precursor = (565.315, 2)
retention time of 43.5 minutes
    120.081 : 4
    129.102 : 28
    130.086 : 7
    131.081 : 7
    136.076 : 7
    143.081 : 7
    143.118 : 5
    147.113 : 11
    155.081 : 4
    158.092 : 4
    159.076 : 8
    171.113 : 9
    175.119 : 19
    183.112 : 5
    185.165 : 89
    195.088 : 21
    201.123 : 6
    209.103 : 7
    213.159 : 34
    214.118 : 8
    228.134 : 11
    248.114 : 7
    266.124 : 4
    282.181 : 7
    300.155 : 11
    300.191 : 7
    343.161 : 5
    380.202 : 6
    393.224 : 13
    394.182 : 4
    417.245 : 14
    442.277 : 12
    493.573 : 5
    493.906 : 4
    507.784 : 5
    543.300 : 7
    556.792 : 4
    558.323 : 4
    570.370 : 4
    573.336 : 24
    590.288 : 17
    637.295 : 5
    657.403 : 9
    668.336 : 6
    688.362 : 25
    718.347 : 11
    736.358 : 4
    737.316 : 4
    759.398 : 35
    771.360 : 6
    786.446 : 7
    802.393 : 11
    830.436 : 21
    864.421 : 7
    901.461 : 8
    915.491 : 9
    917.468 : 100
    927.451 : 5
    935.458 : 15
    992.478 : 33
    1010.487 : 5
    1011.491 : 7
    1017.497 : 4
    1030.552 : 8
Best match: VLSAADK[Formyl]GNVK
Confidence: fairly high
Alternative assignments: nothing close
Modifications: formylation on K7
Elemental formula: C48H84N14O17
Monoisotopic mass: 1128.6139 Da
Backbone bonds with an ion: 8 of 10
Protein match: Hemoglobin subunit alpha (HBA, P01966)
Protein positions: 2-12
Taxon: Bos taurus
Observed mass: 1128.615 Da
Annotation:
- 129.10: y1-H2O
- 130.09: y1-NH3
- 131.08: internal-SA-CO
- 143.08: internal-AA
- 147.11: y1
- 159.08: internal-SA
- 183.11: internal-LS-H2O
- 185.17: a2
- 201.12: internal-LS
- 213.16: b2
- 214.12: internal-K[Formyl]G
- 282.18: b3-H2O
- 300.19: b3
- 343.16: internal-ADK[Formyl]
- 380.20: y7²⁺
- 417.25: y4
- 573.34: y5
- 688.36: y6
- 759.40: y7
- 830.44: y8
- 917.47: y9
- 1030.55: y10

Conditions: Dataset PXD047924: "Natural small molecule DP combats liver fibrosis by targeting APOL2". Organism of origin: Homo sapiens. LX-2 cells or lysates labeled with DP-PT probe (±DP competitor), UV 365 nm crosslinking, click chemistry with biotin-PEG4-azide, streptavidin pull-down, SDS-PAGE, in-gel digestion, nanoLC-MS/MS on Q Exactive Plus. The proteins underwent trypsin digestion. The fragments were produced by HCD.